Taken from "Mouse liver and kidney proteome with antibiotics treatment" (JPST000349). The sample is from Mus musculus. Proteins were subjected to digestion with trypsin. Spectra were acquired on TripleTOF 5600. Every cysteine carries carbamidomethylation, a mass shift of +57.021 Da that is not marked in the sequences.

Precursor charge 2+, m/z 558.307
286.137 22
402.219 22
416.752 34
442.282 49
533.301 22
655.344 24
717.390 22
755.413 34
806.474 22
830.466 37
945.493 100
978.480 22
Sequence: AVDIDGERIK
Estimated confidence: 0.90
Modifications: none
Molecular formula: C47H82N14O17
Intensity explained: 44%
Cleavages seen: 3 of 9
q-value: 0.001
Observed mass: 1114.599 Da
Order not fixed by the main ion series: A1-V2, D5-K10
Marked peaks: 717.390: y6, 830.466: y7, 945.493: y8, 286.137: b3